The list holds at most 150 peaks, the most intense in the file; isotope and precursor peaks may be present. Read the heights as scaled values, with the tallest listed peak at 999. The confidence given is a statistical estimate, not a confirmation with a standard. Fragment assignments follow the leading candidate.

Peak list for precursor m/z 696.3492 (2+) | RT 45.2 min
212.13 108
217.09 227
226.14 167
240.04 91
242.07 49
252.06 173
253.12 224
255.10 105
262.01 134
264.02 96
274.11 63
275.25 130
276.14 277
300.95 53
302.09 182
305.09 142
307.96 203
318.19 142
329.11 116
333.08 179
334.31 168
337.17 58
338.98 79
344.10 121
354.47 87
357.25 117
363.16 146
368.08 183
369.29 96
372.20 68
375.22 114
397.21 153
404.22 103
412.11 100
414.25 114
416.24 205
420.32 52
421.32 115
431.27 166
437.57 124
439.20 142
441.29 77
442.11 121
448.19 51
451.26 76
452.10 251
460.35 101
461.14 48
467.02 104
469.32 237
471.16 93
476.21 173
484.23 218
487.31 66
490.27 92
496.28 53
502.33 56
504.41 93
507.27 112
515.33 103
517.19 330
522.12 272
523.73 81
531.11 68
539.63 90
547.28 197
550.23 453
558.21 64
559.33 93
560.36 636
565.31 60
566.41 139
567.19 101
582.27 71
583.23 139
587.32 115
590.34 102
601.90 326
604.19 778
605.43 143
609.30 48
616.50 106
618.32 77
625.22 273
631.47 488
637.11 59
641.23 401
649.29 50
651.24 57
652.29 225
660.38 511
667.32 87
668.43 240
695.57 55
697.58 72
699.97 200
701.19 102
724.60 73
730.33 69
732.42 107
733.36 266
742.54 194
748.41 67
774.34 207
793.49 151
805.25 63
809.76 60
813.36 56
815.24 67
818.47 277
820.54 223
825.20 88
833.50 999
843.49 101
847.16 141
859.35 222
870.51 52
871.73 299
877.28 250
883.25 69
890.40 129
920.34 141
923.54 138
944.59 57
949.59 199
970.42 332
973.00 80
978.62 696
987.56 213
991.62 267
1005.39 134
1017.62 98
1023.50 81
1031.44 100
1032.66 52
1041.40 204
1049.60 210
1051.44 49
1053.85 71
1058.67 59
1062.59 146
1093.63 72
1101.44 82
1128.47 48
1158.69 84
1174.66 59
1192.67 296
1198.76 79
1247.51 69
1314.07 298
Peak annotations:
y2 +SR	262.01
y3 +I	375.22
y4 +T	476.21
y5 +A	547.28
y6 +A	618.32
y7 +D	733.36
y8 +S	820.54
y9 +G	877.28
y10 +T	978.62
y11 +A	1049.60
y12 +E[Methyl]	1192.67
b4	414.25
b5 +T	515.33
b8 +GSD	774.34
b11 +AAT	1017.62
y12-H2O	1174.66
b4-NH3	397.21
b7-H2O	641.23
a5	487.31
Possible identities:
  AQE[Methyl]ATGSDAATISR (probable)
Modified residues: methylation on E3
Error: +10.8 ppm
Matched intensity: 16%
Cleavages seen: 11 of 13
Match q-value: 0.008
Order not shown by the fragments: A1-Q2, S13-R14

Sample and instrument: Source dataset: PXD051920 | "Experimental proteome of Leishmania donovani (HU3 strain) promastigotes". The sample was taken from Leishmania donovani. Protease for the digest: trypsin. Instrument of acquisition: LTQ Orbitrap Velos. Fragment tolerance: 0.5 m/z.